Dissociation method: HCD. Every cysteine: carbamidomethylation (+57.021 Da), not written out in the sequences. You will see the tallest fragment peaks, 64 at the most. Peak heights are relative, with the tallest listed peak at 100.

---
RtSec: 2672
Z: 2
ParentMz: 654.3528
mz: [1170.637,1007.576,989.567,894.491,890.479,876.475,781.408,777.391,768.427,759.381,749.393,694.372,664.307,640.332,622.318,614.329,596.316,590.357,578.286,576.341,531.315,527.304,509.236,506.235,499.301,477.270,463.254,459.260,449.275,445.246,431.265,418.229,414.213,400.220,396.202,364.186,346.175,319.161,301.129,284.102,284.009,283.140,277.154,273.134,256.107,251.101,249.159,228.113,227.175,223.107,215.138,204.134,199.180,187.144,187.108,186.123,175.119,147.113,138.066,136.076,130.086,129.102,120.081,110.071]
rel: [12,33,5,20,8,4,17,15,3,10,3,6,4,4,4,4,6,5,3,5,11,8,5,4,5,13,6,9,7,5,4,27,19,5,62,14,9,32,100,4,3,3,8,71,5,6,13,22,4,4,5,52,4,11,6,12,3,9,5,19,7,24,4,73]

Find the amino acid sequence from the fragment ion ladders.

At charge 2+, a precursor m/z of 654.3528 gives a neutral mass of 1306.691 Da.

We read the y series from the C-terminus, starting from water plus a proton (19.018):
y1 147.113: +128.095 = K
y2 204.134: +57.021 = G
y3 319.161: +115.027 = D
y4 418.229: +99.068 = V
y5 531.315: +113.086 = L/I
y6 694.372: +163.057 = Y
y7 781.408: +87.036 = S
y8 894.491: +113.083 = L/I
y9 1007.576: +113.085 = L/I
y10 1170.637: +163.061 = Y
Delta (MH+ - last y): 137.06 = H

b ladder as read from the N-terminus, with a proton (1.007) as the base:
b2 301.129: +300.122 = tentatively H + Y, or N + W, order unknown
b3 414.213: +113.084 = L/I
b5 614.329: +200.116 = tentatively L/I + S, or T + V, order unknown
b6 777.391: +163.062 = Y
b7 890.479: +113.088 = L/I

The peptide comes out as HYIISYIVDGK, calculated mass 1306.692 Da. These steps cannot tell L from I.

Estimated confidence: almost certain
Marked peaks: immonium H (110.071), y1-H2O (129.102), y1-NH3 (130.086), immonium Y (136.076), y1 (147.113), y2-H2O (186.123), y2-NH3 (187.108), int. II-CO (199.180), y2 (204.134), int. SY-CO (223.107), int. II (227.175), int. YI-CO (249.159), int. SY (251.101), a2 (273.134), int. YI (277.154), b2 (301.129), y3 (319.161), int. ISY-H2O (346.175), int. ISY (364.186), b3-H2O (396.202), y4-H2O (400.220), b3 (414.213), y4 (418.229), int. SYIV (463.254), int. YIIS (477.270), y5 (531.315), b5-H2O (596.316), b5 (614.329), y6 (694.372), a6 (749.393), b6-H2O (759.381), b6 (777.391), y7 (781.408), y8-H2O (876.475), b7 (890.479), y8 (894.491), y9-H2O (989.567), y9 (1007.576), y10 (1170.637)